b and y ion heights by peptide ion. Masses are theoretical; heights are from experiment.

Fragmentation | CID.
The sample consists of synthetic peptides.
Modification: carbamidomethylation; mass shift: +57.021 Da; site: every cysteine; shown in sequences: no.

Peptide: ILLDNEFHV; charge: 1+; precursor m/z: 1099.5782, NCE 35
> 402.21 6 (y3)
> 455.29 2 (b4)
> 531.26 2 (y4)
> 645.30 23 (y5)
> 698.37 8 (b6)
> 760.33 13 (y6)
> 845.44 13 (b7)
> 873.41 21 (y7)
> 982.50 100 (b8)
> 986.49 3 (y8)

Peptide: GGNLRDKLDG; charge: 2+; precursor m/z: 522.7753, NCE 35
> 191.07 4 (y2)
> 229.09 8 (b3)
> 304.15 5 (y3)
> 342.18 2 (b4)
> 371.20 7 (b7 2+)
> 408.73 3 (y7 2+)
> 427.75 100 (b8 2+)
> 432.25 10 (y4)
> 465.75 10 (y8 2+)
> 485.26 91 (b9 2+)
> 494.26 14 (y9 2+)
> 498.28 8 (b5)
> 547.27 3 (y5)
> 613.31 15 (b6)
> 703.37 8 (y6)
> 741.40 33 (b7)
> 816.46 2 (y7)
> 854.48 9 (b8)

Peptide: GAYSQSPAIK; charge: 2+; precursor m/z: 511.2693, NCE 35
> 147.11 5 (y1)
> 260.20 7 (y2)
> 292.13 15 (b3)
> 322.19 1 (y6 2+)
> 331.23 3 (y3)
> 365.71 2 (y7 2+)
> 379.16 24 (b4)
> 428.29 23 (y4)
> 447.24 100 (y8 2+)
> 482.76 21 (y9 2+)
> 515.32 2 (y5)
> 594.25 18 (b6)
> 643.38 28 (y6)
> 691.30 3 (b7)
> 730.41 39 (y7)
> 762.34 5 (b8)
> 875.43 39 (b9)
> 893.47 9 (y8)

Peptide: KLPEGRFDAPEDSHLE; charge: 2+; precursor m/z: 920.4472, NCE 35
> 339.24 1 (b3)
> 398.20 4 (y3)
> 468.28 2 (b4)
> 485.24 18 (y4)
> 556.30 2 (b10 2+)
> 600.26 5 (y5)
> 658.30 2 (y11 2+)
> 678.33 2 (b12 2+)
> 681.40 3 (b6)
> 686.81 5 (y12 2+)
> 721.85 2 (b13 2+)
> 729.30 3 (y6)
> 751.33 3 (y13 2+)
> 790.38 49 (b14 2+)
> 799.86 100 (y14 2+)
> 826.36 26 (y7)
> 828.47 11 (b7)
> 846.92 83 (b15 2+)
> 856.40 32 (y15 2+)
> 897.39 46 (y8)
> 943.50 56 (b8)
> 1012.42 4 (y9)
> 1014.54 24 (b9)
> 1111.59 2 (b10)
> 1159.49 3 (y10)
> 1240.63 10 (b11)
> 1315.59 1 (y11)
> 1355.66 41 (b12)
> 1372.61 10 (y12)
> 1442.69 3 (b13)
> 1598.71 7 (y14)

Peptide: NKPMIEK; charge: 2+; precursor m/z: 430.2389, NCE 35
> 147.11 2 (y1)
> 243.15 6 (b2)
> 276.16 2 (y2)
> 309.17 1 (y5 2+)
> 373.22 5 (y6 2+)
> 389.24 1 (y3)
> 471.24 2 (b4)
> 584.32 3 (b5)
> 617.33 100 (y5)
> 713.37 6 (b6)

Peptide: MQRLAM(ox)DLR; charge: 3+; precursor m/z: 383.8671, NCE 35
> 175.12 2 (y1)
> 208.61 3 (b3 2+)
> 260.11 8 (b2)
> 265.15 1 (b4 2+)
> 275.64 3 (y4 2+)
> 288.20 50 (y2)
> 300.67 5 (b5 2+)
> 311.15 2 (y5 2+)
> 367.70 32 (y6 2+)
> 374.19 12 (b6 2+)
> 403.23 8 (y3)
> 416.21 2 (b3)
> 431.70 42 (b7 2+)
> 445.75 47 (y7 2+)
> 488.24 2 (b8 2+)
> 509.78 100 (y8 2+)
> 529.29 1 (b4)
> 550.27 8 (y4)
> 600.33 3 (b5)
> 621.30 3 (y5)

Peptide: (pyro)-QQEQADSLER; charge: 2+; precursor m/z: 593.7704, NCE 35
> 175.12 8 (y1)
> 240.10 20 (b2)
> 304.16 39 (y2)
> 369.14 23 (b3)
> 409.70 2 (y7 2+)
> 417.25 25 (y3)
> 474.23 21 (y8 2+)
> 497.20 46 (b4)
> 504.28 63 (y4)
> 568.24 88 (b5)
> 619.30 100 (y5)
> 683.26 37 (b6)
> 690.34 92 (y6)
> 770.30 22 (b7)
> 818.40 22 (y7)
> 883.38 12 (b8)
> 947.44 3 (y8)
> 1012.42 17 (b9)

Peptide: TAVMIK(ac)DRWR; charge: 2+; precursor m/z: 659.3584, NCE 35
> 272.16 10 (b3)
> 343.70 3 (b6 2+)
> 361.20 28 (y2)
> 401.72 1 (y5 2+)
> 403.20 8 (b4)
> 458.26 4 (y6 2+)
> 516.29 11 (b5)
> 517.30 100 (y3)
> 523.78 7 (y7 2+)
> 572.30 3 (b9 2+)
> 573.32 7 (y8 2+)
> 608.83 4 (y9 2+)
> 632.33 2 (y4)
> 686.39 5 (b6)
> 801.42 23 (b7)
> 802.43 6 (y5)
> 915.52 2 (y6)
> 957.52 10 (b8)
> 1046.56 1 (y7)
> 1143.60 9 (b9)

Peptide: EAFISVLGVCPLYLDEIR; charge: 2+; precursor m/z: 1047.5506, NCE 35
> 348.16 1 (b3)
> 417.25 2 (y3)
> 461.24 1 (b4)
> 532.27 4 (y4)
> 639.33 3 (y10 2+)
> 645.36 9 (y5)
> 647.34 7 (b6)
> 760.42 9 (b7)
> 808.42 9 (y6)
> 817.45 6 (b8)
> 873.98 2 (y15 2+)
> 916.51 17 (b9)
> 921.50 2 (y7)
> 947.51 2 (y16 2+)
> 1018.56 34 (y8)
> 1076.54 5 (b10)
> 1178.59 100 (y9)
> 1277.66 16 (y10)
> 1286.68 2 (b12)
> 1334.68 66 (y11)
> 1447.76 24 (y12)
> 1449.74 8 (b13)
> 1546.83 3 (y13)
> 1562.83 2 (b14)
> 1633.86 5 (y14)
> 1919.98 1 (b17)

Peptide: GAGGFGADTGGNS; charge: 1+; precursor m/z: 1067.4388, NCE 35
> 390.18 4 (b5)
> 435.18 6 (y5)
> 447.20 2 (b6)
> 518.24 6 (b7)
> 550.21 11 (y6)
> 621.25 9 (y7)
> 633.26 35 (b8)
> 678.27 35 (y8)
> 734.31 36 (b9)
> 791.33 19 (b10)
> 825.34 30 (y9)
> 848.35 24 (b11)
> 882.36 33 (y10)
> 939.38 98 (y11)
> 962.40 100 (b12)
> 1010.42 2 (y12)